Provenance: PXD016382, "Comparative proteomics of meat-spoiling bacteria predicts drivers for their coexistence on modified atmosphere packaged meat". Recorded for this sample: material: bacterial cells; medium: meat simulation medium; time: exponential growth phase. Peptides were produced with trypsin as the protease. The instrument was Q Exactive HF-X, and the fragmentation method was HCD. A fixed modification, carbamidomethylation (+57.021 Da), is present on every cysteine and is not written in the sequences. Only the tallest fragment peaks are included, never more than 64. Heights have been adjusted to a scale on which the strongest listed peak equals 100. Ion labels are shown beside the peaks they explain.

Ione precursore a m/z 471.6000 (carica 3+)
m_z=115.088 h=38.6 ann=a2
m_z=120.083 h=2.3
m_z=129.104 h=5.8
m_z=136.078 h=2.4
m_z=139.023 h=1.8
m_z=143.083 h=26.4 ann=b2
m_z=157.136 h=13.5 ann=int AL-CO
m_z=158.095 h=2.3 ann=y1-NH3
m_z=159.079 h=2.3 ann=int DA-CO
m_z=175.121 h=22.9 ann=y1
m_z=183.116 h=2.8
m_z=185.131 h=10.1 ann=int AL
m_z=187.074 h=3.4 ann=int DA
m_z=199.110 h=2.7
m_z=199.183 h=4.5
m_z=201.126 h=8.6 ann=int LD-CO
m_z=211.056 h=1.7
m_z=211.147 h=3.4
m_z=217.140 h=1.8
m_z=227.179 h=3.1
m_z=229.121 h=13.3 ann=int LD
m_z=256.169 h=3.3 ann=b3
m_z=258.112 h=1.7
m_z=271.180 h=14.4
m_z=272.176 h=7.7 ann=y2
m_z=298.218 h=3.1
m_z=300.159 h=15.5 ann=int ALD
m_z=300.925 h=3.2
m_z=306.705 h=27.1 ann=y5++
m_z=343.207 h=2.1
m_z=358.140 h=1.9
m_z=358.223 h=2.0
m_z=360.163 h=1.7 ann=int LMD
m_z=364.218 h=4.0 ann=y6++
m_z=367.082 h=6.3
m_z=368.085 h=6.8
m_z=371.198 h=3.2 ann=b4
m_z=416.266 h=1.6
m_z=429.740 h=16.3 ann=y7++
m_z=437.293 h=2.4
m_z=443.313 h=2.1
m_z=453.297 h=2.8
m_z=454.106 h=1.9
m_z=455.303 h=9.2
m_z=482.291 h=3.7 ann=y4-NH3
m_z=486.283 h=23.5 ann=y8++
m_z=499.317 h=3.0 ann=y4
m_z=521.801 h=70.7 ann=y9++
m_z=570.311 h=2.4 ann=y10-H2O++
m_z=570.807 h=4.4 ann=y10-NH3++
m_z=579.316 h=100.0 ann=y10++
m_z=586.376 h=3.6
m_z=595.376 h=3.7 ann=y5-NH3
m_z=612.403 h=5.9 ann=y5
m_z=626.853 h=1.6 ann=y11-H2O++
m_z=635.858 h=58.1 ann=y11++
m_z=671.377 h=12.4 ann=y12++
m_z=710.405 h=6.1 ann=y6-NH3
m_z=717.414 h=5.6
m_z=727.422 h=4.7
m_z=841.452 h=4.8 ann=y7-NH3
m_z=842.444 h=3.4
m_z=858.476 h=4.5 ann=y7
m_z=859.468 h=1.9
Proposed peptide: AALDALMDIARPR
Match probability: 99%
Error: +12.4 ppm; Matched intensity: 82%; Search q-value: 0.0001; Species: Carnobacterium maltaromaticum; Measured neutral mass: 1411.778 Da